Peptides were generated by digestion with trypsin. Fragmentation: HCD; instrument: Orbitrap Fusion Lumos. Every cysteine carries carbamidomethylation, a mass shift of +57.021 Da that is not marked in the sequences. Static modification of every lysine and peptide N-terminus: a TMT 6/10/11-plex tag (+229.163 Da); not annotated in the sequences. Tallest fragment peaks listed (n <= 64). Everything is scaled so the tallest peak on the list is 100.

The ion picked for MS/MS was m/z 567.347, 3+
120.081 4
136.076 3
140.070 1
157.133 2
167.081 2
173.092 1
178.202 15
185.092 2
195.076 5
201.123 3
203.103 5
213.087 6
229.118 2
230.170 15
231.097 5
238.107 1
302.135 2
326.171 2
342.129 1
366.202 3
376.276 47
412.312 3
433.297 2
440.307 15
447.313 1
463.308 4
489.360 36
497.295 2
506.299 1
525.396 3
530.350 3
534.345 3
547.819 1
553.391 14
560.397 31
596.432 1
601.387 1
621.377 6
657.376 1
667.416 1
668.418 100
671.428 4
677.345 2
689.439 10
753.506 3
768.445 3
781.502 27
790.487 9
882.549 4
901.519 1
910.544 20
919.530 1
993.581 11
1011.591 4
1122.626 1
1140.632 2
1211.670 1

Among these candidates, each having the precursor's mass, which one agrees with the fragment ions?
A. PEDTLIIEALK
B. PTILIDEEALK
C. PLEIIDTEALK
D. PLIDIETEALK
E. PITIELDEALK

D, peptide PLIDIETEALK.

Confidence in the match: 99%
Identified fragments:
b4 668.418
y1 376.276
y2 489.360
y3 560.397
b5 781.502
b6 910.544
b2 440.307
cleaved tag 230.170
b3 553.391
b7-H2O 993.581
y4 689.439
y5 790.487
int ET-H2O 213.087
int ET 231.097
int ET-CO 203.103
a6 882.549
y4-H2O 671.428
b7 1011.591
a2 412.312
a5 753.506
int ID-CO 201.123
a3 525.396
int ID 229.118
b8 1140.632
int TEA 302.135
y6-H2O 901.519
b9 1211.670
b8-H2O 1122.626
y6 919.530